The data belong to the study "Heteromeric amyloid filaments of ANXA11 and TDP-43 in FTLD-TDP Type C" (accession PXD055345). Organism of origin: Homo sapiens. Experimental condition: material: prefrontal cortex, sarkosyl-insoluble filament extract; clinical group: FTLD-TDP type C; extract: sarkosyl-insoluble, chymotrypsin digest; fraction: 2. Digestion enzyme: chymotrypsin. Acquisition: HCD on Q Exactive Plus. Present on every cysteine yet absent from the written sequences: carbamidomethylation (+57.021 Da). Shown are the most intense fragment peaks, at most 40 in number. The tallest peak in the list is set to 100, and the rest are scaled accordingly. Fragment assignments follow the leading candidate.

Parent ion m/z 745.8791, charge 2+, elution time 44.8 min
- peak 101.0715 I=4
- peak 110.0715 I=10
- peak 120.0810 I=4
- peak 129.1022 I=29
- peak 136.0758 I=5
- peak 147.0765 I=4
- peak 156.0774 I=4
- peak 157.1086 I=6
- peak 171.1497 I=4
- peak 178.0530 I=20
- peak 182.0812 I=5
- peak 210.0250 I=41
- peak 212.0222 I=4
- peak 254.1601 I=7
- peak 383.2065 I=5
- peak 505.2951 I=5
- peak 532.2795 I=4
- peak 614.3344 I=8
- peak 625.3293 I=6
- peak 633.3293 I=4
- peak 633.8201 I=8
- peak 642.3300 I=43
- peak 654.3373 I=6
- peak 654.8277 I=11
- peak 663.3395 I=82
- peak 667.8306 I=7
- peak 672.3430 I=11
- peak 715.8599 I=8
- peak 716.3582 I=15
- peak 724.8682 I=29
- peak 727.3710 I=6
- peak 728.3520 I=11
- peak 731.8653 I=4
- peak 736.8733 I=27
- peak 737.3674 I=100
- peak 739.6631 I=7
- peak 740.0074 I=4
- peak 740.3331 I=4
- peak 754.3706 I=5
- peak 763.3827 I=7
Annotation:
  667.83 y10++
  254.16 b2 +RP
  383.21 b3 +E
  625.33 b5 +LE
  754.37 b6 +E
  663.34 b10++
  654.34 b10-H2O++
  654.83 b10-NH3++
  736.87 precursor-H2O++
  737.37 precursor-NH3++
  101.07 immonium Q
  120.08 immonium F
Proposed sequence: RPELEERMQRF
P(correct): 0.99
Modified residues: none; Chemical formula: C63H103N21O19S; Precursor error: -1.6 ppm; Matched intensity: 46%; Bonds covered: 6 of 10; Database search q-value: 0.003; From protein: NADH dehydrogenase [ubiquinone] flavoprotein 1, mitochondrial (NDUFV1, P49821); Protein positions: 443-453; Organism: Homo sapiens; Stretches of unproven order: L4-E5, R7-R10